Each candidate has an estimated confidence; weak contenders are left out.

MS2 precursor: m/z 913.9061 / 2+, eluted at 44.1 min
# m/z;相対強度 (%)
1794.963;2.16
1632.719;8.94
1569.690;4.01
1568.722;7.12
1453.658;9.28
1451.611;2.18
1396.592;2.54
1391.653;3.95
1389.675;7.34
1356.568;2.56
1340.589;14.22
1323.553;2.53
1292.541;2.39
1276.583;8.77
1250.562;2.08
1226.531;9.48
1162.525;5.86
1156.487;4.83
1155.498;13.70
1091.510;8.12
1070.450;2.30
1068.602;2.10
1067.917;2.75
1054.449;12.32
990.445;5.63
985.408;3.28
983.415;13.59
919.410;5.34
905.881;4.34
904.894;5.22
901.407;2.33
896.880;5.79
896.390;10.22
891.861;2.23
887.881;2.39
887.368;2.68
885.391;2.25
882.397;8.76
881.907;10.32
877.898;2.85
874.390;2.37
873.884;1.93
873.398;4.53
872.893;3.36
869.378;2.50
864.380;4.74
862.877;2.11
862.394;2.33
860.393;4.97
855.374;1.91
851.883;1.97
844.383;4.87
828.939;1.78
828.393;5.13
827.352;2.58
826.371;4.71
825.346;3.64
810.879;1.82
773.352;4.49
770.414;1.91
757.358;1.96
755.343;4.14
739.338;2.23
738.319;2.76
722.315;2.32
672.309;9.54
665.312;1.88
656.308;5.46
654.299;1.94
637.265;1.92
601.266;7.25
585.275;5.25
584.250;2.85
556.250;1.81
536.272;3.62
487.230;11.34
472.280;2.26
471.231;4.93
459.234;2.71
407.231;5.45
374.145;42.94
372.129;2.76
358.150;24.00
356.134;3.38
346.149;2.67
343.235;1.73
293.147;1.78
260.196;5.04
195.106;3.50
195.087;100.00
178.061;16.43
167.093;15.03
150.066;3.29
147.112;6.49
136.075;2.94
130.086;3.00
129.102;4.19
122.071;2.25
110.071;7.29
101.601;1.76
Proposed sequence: no reliable match

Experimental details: The origin of the sample is Marchantia polymorpha. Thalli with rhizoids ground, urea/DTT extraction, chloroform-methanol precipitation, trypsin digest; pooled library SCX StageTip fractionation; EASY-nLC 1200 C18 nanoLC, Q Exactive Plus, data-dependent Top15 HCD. Conditions of this sample: run type: fraction series; material: thallus with rhizoids; pooled conditions: Tak-1, Tak-2, Mpfer-1, Mpmri-1; extract: strong cation exchange fractionation; fraction: SCX fraction 8. Peptides were produced with trypsin as the protease. The fragmentation method was HCD, and the measurements were made on Q Exactive Plus.